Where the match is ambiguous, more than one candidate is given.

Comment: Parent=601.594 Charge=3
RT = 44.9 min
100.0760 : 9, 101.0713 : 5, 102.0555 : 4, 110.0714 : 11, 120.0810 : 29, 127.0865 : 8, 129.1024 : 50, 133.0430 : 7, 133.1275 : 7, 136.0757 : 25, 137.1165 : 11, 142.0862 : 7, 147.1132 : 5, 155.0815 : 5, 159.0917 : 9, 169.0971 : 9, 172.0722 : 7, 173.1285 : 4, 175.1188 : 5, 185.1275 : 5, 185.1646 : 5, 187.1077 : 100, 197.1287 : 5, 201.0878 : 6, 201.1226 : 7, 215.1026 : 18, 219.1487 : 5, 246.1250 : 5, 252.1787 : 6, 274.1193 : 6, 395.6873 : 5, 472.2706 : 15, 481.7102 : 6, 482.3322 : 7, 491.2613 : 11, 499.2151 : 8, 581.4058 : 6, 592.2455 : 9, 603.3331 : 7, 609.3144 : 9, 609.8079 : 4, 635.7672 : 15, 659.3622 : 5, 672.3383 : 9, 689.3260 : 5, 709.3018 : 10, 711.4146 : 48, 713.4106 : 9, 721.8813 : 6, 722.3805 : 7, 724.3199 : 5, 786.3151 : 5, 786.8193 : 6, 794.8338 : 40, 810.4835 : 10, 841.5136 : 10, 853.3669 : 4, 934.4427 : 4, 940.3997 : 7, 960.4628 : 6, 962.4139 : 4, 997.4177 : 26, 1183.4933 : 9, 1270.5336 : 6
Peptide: DVGNFSWGSEC(cam)C(cam)TRK [firm]
Intensity explained: 54%
Bond coverage: 9 of 14
Protein: Small ribosomal subunit protein eS8 (RPS8, P62241)
Organism: Homo sapiens
Neutral mass: 1801.760 Da
Order not fixed by the main ion series: D1-V2, G3-N4, C11-R14
Explained peaks: 147.1132 (y1), 724.3199 (y5), 853.3669 (y6), 940.3997 (y7), 997.4177 (y8), 499.2151 (y8++), 1183.4933 (y9), 592.2455 (y9++), 1270.5336 (y10), 635.7672 (y10++), 709.3018 (y11++), 794.8338 (y13++), 215.1026 (b2), 129.1024 (y1-H2O), 786.3151 (y13-NH3++), 187.1077 (a2), 172.0722 (internal-GN), 246.1250 (internal-SW-CO), 274.1193 (internal-SW), 102.0555 (immonium E), 120.0810 (immonium F), 133.0430 (immonium C(cam)), 159.0917 (immonium W), 786.8193 (y13-NH3++ isotope)

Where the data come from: In terms of species, the sample is from Homo sapiens. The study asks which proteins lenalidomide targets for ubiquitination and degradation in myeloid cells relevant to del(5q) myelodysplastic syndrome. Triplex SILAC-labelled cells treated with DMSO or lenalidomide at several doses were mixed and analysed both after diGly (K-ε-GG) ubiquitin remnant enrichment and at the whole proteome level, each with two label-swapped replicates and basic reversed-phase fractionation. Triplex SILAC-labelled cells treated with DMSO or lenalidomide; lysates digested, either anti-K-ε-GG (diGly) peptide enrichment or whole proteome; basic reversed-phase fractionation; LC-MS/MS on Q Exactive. Recorded for this sample: extract: whole proteome; method: triplex SILAC (light/medium/heavy), basic reversed-phase fractionation, Q Exactive; silac mix: light DMSO, medium lenalidomide 1 uM, heavy lenalidomide 10 uM; fraction: 02. Precursors were fragmented using HCD.